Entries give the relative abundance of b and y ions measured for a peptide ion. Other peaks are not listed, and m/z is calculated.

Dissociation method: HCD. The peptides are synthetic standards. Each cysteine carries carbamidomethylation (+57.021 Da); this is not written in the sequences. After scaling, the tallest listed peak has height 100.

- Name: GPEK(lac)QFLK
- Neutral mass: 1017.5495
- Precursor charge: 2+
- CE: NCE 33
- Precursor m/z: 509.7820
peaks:
260.197 100 y2
147.113 56 y1
407.265 34 y3
864.483 25 y6
284.124 9 b3
535.324 8 y4
268.166 8 y4^2+

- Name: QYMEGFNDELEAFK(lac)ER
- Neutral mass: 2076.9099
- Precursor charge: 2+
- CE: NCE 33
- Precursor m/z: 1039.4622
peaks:
1526.712 100 y12
1322.622 99 y10
722.383 88 y5
851.426 79 y6
292.129 72 b2
1093.552 69 y8
964.510 68 y7
175.119 66 y1
1208.579 56 y9
1655.755 54 y13
651.346 51 y4
504.278 48 y3
423.170 38 b3
1786.795 38 y14
1469.691 38 y11
304.162 26 y2

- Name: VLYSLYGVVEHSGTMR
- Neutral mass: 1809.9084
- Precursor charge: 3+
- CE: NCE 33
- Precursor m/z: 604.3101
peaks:
916.431 100 y8
1072.520 95 y10
817.362 77 y7
213.160 71 b2
618.296 60 y11^2+
688.320 55 y6
1235.584 49 y11
551.261 42 y5
536.764 42 y10^2+
718.354 29 y13^2+
799.885 27 y14^2+
1015.499 22 y9
458.719 20 y8^2+
175.119 20 y1
376.223 17 b3
464.229 16 y4
674.838 12 y12^2+
1348.668 12 y12
344.663 11 y6^2+
508.253 11 y9^2+
409.185 6 y7^2+

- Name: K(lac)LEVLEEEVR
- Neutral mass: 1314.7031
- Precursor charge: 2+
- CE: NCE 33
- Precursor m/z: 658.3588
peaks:
1002.510 100 y8
774.399 41 y6
873.468 41 y7
443.250 31 b3
314.207 26 b2
1115.594 25 y9
661.315 20 y5
274.187 12 y2
532.273 11 y4
175.119 10 y1
403.230 5 y3
542.318 4 b4
655.403 1 b5

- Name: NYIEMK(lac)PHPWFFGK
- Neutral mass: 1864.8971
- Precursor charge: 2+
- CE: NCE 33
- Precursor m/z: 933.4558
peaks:
781.403 100 y6
278.114 70 b2
1015.515 67 y8
391.198 40 b3
204.134 32 y2
520.240 31 b4
1475.714 30 y11
1346.671 25 y10
498.271 24 y4
147.113 21 y1
351.203 20 y3
1588.798 16 y12
1215.631 14 y9
918.462 14 y7

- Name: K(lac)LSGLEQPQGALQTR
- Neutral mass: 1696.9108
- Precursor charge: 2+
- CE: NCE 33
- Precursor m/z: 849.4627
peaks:
870.479 100 y8
1384.718 72 y13
1127.580 30 y10
998.538 27 y9
1297.686 18 y12
314.207 16 b2
175.119 15 y1
401.239 15 b3
645.368 14 y6
458.261 9 b4
517.309 8 y4
1240.664 7 y11
404.225 6 y3
571.345 5 b5
1497.802 5 y14
773.426 5 y7
1110.579 5 b10
276.167 4 y2
700.388 4 b6
435.743 3 y8^2+
588.346 2 y5
828.446 2 b7

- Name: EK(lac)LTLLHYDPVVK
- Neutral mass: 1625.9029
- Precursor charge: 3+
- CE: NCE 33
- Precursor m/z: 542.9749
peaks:
442.302 100 y4
857.452 67 y7
429.229 60 y7^2+
246.181 52 y2
147.113 50 y1
720.393 46 y6
649.379 39 y11^2+
592.837 38 y10^2+
485.771 26 y8^2+
330.166 21 b2
970.536 17 y8
542.313 14 y9^2+
173.128 14 y3^2+
557.329 13 y5
1083.620 6 y9
1185.615 5 b9
345.250 5 y3
749.437 3 y12^2+
657.382 2 b5
222.129 2 b3^2+
1184.667 2 y10

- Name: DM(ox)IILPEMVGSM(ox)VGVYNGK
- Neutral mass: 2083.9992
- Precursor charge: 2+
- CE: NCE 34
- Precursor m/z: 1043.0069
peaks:
263.070 100 b2
376.154 81 b3
489.238 29 b4
1483.692 25 y14
736.399 19 y7
1027.488 18 y10
147.113 17 y1
637.330 15 y6
318.177 14 y3
481.241 14 y4
204.134 10 y2

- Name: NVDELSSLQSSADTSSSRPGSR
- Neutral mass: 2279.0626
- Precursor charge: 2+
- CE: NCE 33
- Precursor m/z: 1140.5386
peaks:
416.225 100 y4
934.470 79 y9
458.188 43 b4
175.119 39 y1
214.119 27 b2
329.146 23 b3

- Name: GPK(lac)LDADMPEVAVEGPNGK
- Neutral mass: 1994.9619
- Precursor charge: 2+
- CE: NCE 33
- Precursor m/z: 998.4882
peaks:
355.198 100 b3
472.251 51 y5
1096.563 48 y11
601.294 31 y6
771.400 19 y8
415.230 17 y4
1528.695 16 y15
1227.604 15 y12
468.282 13 b4
700.362 12 y7
1641.779 11 y16
1413.668 9 y14
1342.631 9 y13
870.468 8 y9
155.081 5 b2
147.113 5 y1
900.413 5 b8
204.134 4 y2
583.309 3 b5

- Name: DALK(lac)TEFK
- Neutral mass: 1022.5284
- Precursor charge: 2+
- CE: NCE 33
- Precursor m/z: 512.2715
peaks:
724.388 100 y5
524.271 62 y4
837.472 52 y6
294.181 46 y2
187.071 40 b2
419.239 17 y6^2+
147.113 15 y1
423.224 12 y3
300.155 7 b3
362.697 5 y5^2+
500.271 2 b4
908.509 2 y7
601.319 1 b5
454.758 1 y7^2+

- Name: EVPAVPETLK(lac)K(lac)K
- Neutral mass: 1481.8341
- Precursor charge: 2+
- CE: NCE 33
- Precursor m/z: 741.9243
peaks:
987.572 100 y7
494.290 13 y7^2+
1254.730 10 y10
397.208 10 b4
1086.641 8 y8
761.477 7 y5
547.345 7 y3
147.113 5 y1
347.229 5 y2
627.869 4 y10^2+
1157.678 4 y9
229.118 4 b2
890.519 4 y6
326.171 3 b3
496.277 3 b5
543.824 3 y8^2+
660.429 2 y4